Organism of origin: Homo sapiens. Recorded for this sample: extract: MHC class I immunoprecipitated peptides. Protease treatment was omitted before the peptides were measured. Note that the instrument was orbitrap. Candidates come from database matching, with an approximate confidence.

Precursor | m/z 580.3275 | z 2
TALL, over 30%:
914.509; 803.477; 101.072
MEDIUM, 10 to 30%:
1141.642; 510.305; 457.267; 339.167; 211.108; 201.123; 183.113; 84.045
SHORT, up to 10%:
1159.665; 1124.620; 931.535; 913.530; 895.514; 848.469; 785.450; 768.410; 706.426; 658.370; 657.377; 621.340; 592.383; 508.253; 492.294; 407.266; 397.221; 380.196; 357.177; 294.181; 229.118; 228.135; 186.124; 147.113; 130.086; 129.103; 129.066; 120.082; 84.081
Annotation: 84.045: imm. E-H2O, 84.081: imm. K-NH3, 101.072: imm. Q, 120.082: imm. F, 129.103: y1-H2O, 130.086: y1-NH3, 147.113: y1, 186.124: internal-GK, 201.123: a2, 211.108: b2-H2O, 228.135: internal-VQ, 229.118: b2, 294.181: y2, 339.167: b3-H2O, 357.177: b3, 397.221: internal-PNGK, 407.266: y3, 510.305: internal-PNGKI, 592.383: y5, 657.377: internal-PNGKIF, 706.426: y6, 803.477: y7, 848.469: b8-H2O, 914.509: y8-NH3, 931.535: y8
Top hit: EVQPNGKIFK
How sure: 99%
Alternatives: nothing close
Modified residues: none | Theoretical neutral mass: 1158.6397 Da | Mass error: +0.6 ppm | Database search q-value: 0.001 | Residues whose order the peaks leave open: E1-V2, G6-K7